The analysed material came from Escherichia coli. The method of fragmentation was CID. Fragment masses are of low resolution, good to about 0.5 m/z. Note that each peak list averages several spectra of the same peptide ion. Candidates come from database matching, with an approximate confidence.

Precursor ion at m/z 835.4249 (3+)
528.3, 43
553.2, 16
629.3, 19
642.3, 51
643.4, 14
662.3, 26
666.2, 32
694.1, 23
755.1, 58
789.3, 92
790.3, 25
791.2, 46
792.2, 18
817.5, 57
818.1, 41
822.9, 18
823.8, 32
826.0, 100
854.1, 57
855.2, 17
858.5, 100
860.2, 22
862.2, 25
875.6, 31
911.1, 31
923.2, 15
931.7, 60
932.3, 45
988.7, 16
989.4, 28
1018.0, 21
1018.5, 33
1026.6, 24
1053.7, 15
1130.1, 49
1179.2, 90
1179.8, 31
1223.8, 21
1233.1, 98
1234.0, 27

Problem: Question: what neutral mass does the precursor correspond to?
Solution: Evaluating 3 × (m/z − 1.00728) gives 2503.253 Da.

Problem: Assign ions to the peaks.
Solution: 528.3: y5; 642.3: y6; 789.3: y7; 860.2: y8; 989.4: y9; 826.0: y15(2+); 875.6: y16(2+); 911.1: y17(2+); 1018.5: y19(2+); 1053.7: y20(2+); 755.1: b8; 694.1: b14(2+); 822.9: b16(2+); 858.5: b17(2+); 931.7: b18(2+); 988.7: b19(2+); 1130.1: b22(2+); 1179.8: b23(2+); 553.2: b6-H2O; 666.2: b7-H2O; 643.4: y6 isotope; 790.3: y7 isotope

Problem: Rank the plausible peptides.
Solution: Q(-17.03)VGMATLAVPIHNAEEAFNPNAVK
Probability: 99%

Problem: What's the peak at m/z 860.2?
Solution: At m/z 860.2 the ion is y8, which denotes the last 8 residues (AFNPNAVK), charge 1+.